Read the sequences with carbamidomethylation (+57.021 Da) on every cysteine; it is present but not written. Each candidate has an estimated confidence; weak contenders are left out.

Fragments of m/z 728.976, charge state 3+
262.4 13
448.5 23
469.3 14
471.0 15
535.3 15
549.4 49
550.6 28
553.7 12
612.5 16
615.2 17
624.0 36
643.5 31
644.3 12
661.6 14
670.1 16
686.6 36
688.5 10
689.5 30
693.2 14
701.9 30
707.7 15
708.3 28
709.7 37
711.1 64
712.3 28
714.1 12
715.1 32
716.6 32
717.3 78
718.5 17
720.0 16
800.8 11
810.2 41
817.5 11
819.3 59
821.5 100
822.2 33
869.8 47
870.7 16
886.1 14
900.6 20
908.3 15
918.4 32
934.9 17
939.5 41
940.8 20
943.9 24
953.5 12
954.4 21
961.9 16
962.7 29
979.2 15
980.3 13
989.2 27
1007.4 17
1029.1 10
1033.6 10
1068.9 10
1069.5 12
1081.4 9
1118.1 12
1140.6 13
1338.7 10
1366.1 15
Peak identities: {"y(2) +SR": 262.4, "y(4) +GE": 448.5, "y(5) +T": 549.4, "y(9)": 939.5, "y(12)^2+ +GCE": 643.5, "y(16)^2+": 821.5, "y(18)^2+ +SS": 908.3, "y(19)^2+ +A": 943.9, "y(21)^2+ +VA": 1029.1, "b(10)": 900.6, "b(13)^2+ +GCE": 624.0, "b(17)^2+": 819.3, "b(18)^2+ +T": 869.8, "b(20)^2+ +GE": 962.7, "b(20)-H2O^2+": 953.5}
Peptide candidates:
* KVAASSPSGDGCEGM[Oxidation]GETGESR [confident, 99%]
Theoretical neutral mass: 2183.9059 Da; Matched intensity: 33%; Cleavages seen: 9 of 21; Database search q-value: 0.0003; From protein: Bystin, putative (Tb06.28P18.1050, Q585M1); Residues: 194-215; Species: Trypanosoma brucei; Precursor neutral mass: 2183.906 Da; Order taken from the database: V2-A3, P7-D10, G11-E13, G14-E17, G19-E20, S21-R22

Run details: Origin (species): Trypanosoma brucei. The study characterises the Trypanosoma brucei ER-associated mRNA-binding protein ERBP1. Proteins co-purifying with TAP-tagged ERBP1 from bloodstream-form cells were identified by LC-MS in three independent experiments, with TAP-GFP cell lines as control. Experimental condition: material: bloodstream-form cells, affinity-purified protein complexes; extract: tandem affinity purification eluate. The digestion used trypsin. The measurements used LTQ Orbitrap as the mass spectrometer and CID for fragmentation. Fragment tolerance: 0.5 m/z.